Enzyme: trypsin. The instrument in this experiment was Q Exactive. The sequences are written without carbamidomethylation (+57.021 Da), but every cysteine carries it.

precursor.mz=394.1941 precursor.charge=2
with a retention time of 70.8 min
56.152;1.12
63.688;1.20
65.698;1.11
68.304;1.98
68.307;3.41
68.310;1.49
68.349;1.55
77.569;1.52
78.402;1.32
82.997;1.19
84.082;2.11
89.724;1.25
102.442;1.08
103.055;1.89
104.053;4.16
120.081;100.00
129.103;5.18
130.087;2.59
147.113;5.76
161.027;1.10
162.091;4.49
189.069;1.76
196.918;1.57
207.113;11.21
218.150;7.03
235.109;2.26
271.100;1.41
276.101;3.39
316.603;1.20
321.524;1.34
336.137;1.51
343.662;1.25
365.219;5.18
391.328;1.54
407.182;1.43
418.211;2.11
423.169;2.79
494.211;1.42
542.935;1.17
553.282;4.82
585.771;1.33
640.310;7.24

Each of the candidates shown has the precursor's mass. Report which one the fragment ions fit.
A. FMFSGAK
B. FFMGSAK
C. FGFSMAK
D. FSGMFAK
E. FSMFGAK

Option D. Series b and y, matched ions: 3 for A, 3 for B, 3 for C, 7 for D and 5 for E.

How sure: 0.99
Peaks accounted for: immonium K-NH3 at 84.082 | immonium M at 104.053 | immonium F at 120.081 | y1-H2O+ at 129.103 | y1-NH3+ at 130.087 | y1+ at 147.113 | internal GM at 189.069 | a2+ at 207.113 | y2+ at 218.150 | b2+ at 235.109 | internal SGM at 276.101 | internal GMF at 336.137 | y3+ at 365.219 | b4+ at 423.169 | y5+ at 553.282 | y6+ at 640.310